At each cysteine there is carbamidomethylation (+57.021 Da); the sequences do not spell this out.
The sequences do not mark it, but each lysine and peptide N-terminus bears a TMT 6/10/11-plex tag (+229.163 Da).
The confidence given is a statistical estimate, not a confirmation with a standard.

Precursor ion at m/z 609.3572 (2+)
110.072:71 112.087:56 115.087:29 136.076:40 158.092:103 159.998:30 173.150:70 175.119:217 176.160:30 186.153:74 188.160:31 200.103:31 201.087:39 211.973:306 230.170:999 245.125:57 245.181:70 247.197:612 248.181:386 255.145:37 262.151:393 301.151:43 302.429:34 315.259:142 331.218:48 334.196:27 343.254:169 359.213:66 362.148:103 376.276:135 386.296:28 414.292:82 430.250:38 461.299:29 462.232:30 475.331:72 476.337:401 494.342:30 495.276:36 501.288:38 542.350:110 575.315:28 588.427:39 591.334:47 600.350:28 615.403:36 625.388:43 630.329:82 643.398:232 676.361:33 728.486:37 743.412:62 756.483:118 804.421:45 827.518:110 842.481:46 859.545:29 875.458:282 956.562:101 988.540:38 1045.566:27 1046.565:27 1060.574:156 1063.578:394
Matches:
1. IAQTIAESR (prob. 0.99)
Chemical formula: C49[13C]4H93N14[15N]O17
Share of listed intensity explained: 48%
Bonds covered: 8 of 8
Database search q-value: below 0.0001
Source protein: Allophycocyanin alpha chain (apcA, P06112)
Species: Synechococcus sp.
Observed mass: 1216.700 Da
Order taken from the database: none
Peak identities: Imm-R-17 112.087 | y1-17 158.092 | y1 175.119 | cleaved tag 230.170 | y2-17 245.125 | y2 262.151 | int AQT 301.151 | a1 315.259 | b1 343.254 | a2 386.296 | b2 414.292 | y4 462.232 | b3 542.350 | y5 575.315 | precursor-18(2+) 600.350 | a4 615.403 | b4-18 625.388 | b4 643.398 | y6 676.361 | a5 728.486 | b5 756.483 | y7 804.421 | b6 827.518 | y8 875.458 | b7 956.562

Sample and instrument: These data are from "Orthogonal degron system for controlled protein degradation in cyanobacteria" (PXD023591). Sample species: Synechococcus elongatus PCC 7942 = FACHB-805. Experimental condition: strain: PCC 7942; method: TMT labelling, nanoLC-MS/MS Q Exactive HF-X, HCD DDA; mixed conditions: uninduced, 2 h induced, 4 h induced degron system (3 replicates each). Enzymatic digestion was performed using trypsin.